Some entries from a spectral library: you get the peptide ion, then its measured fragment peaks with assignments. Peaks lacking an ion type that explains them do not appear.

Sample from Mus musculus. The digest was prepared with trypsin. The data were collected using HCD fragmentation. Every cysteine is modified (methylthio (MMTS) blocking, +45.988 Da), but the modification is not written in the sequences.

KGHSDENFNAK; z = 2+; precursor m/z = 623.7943
<pre>
1118.485 / 0.51 y10
1100.474 / 0.45 b10
1083.452 / 0.12 b10-NH3
1082.461 / 0.04 b10-H2O
1072.479 / 0.10 a10
1061.465 / 0.13 y9
1029.439 / 0.38 b9
1012.420 / 0.03 b9-NH3
924.405 / 0.76 y8
915.392 / 0.32 b8
906.403 / 0.07 y8-H2O
898.375 / 0.11 b8-NH3
887.399 / 0.05 a8
837.370 / 0.20 y7
768.328 / 0.20 b7
722.347 / 0.17 y6
654.282 / 0.05 b6
615.285 / 0.91 p-NH3++
614.790 / 0.71 p-H2O++
593.304 / 0.13 y5
559.748 / 0.57 y10++
550.743 / 0.28 b10++
542.227 / 0.19 b10-NH3++
531.236 / 1.00 y9++
525.241 / 0.15 b5
522.230 / 0.23 y9-H2O++
515.222 / 0.27 b9++
506.710 / 0.04 b9-NH3++
479.261 / 0.11 y4
458.201 / 0.10 b8++
410.214 / 0.08 b4
392.206 / 0.04 b4-H2O
332.193 / 0.18 y3
323.183 / 0.35 b3
315.166 / 0.11 y3-NH3
305.172 / 0.11 b3-H2O
218.150 / 0.47 y2
200.139 / 0.05 y2-H2O
195.087 / 0.17 internal GH
186.124 / 0.11 b2
147.113 / 0.33 y1
</pre>
Match probability: 0.99

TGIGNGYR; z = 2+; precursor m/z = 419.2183
<pre>
736.375 / 0.04 y7
679.354 / 0.07 y6
566.269 / 0.60 y5
549.242 / 0.03 y5-NH3
509.248 / 0.10 y4
410.207 / 0.20 p-H2O++
395.204 / 0.07 y3
272.161 / 0.03 b3
175.119 / 0.09 y1
159.077 / 0.21 b2
136.076 / 0.08 Imm-Y
131.082 / 0.13 a2
86.097 / 1.00 Imm-L/I
74.061 / 0.19 a1
</pre>
Match probability: 0.90